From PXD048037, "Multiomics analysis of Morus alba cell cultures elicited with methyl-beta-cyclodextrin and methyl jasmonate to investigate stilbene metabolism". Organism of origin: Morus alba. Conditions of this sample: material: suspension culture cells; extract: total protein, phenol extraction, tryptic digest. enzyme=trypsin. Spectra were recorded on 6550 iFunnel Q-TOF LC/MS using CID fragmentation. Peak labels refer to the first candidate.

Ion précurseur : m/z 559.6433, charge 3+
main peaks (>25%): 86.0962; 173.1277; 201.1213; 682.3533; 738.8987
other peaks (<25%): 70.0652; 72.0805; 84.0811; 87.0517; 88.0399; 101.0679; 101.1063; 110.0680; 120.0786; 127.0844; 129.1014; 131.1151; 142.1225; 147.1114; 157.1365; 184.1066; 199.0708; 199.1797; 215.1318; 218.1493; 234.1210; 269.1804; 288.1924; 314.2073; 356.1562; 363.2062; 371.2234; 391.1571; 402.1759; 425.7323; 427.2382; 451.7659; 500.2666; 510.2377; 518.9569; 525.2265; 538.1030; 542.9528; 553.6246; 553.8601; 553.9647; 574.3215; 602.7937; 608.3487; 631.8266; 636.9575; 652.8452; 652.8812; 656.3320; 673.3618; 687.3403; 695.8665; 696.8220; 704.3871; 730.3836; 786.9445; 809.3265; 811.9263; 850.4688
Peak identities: imm. P = 70.0652, imm. K-NH3 = 84.0811, imm. L/I = 86.0962, imm. D = 88.0399, imm. K = 101.1063, imm. F = 120.0786, y1-H2O = 129.1014, y1 = 147.1114, a2 = 173.1277, b2 = 201.1213, y2 = 218.1493, b3 = 314.2073, y7²⁺ = 425.7323, p-H2O³⁺ = 553.6246, p-NH3³⁺ = 553.9647, y10²⁺ = 574.3215, y11²⁺ = 631.8266, y12-H2O²⁺ = 673.3618, y12²⁺ = 682.3533, b13²⁺ = 730.3836, y13²⁺ = 738.8987, y14-NH3²⁺ = 786.9445, y7 = 850.4688
Rank 1: SILTDPSLDKEFIAK (near certain)
Mods: none
Calculated monoisotopic mass: 1675.9033 Da
Mass error: +2.9 ppm
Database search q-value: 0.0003
Measured neutral mass: 1675.908 Da
Order not shown by the fragments: S1-I2, P6-L8, D9-I13